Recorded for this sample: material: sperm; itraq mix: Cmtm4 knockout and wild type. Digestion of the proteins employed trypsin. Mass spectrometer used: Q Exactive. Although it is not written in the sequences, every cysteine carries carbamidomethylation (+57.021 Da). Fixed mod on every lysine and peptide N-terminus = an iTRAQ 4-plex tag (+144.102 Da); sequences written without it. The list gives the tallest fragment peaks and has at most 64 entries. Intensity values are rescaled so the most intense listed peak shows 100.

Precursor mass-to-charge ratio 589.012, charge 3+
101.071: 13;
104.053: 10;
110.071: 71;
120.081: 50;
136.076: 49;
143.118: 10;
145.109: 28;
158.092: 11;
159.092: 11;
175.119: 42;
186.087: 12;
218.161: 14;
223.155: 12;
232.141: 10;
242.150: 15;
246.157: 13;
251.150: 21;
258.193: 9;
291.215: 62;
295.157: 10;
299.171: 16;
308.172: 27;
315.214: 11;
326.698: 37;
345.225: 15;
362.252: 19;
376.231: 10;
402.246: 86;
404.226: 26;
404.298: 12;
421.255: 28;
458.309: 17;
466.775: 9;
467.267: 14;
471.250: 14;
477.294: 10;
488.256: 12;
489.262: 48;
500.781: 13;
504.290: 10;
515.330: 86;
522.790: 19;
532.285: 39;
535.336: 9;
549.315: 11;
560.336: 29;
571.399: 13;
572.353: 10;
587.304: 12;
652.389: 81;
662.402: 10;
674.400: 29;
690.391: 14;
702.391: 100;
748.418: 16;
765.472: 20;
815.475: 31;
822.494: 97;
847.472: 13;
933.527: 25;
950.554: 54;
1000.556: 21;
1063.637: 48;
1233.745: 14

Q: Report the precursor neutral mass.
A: 1764.014 Da, where the mass equals 3 times (m/z − 1.00728).

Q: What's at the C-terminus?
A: Arginine, symbol R.

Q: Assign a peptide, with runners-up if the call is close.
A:
1. TSAQGILQGLHLGLGR [almost certain]

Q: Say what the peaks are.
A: 175.119 -> y1, 232.141 -> y2, 345.225 -> y3, 402.246 -> y4, 515.330 -> y5, 652.389 -> y6, 326.698 -> y6^2, 765.472 -> y7, 822.494 -> y8, 950.554 -> y9, 1063.637 -> y10, 1233.745 -> y12, 246.157 -> b1, 404.226 -> b3, 532.285 -> b4, 702.391 -> b6, 815.475 -> b7, 1000.556 -> b9, 158.092 -> y1-17, 933.527 -> y9-17, 467.267 -> y9-17^2, 218.161 -> a1, 376.231 -> a3, 504.290 -> a4, 674.400 -> a6, 186.087 -> internal-QG, 223.155 -> internal-LH-28, 242.150 -> internal-LQ, 251.150 -> internal-LH, 299.171 -> internal-QGI, 308.172 -> internal-GLH, 421.255 -> internal-GLHL, 101.071 -> Imm-Q, 110.071 -> Imm-H, 145.109 -> cleaved tag

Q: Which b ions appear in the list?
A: b1, b3, b4, b6, b7 and b9.

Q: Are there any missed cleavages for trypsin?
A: There are none.

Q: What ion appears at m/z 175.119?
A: The peak at m/z 175.119 is the ion y1, which here means the last residue (R), charge 1+.

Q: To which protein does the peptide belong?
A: Major facilitator superfamily domain-containing protein 6 (Mfsd6, Q8CBH5), residues 571 to 586.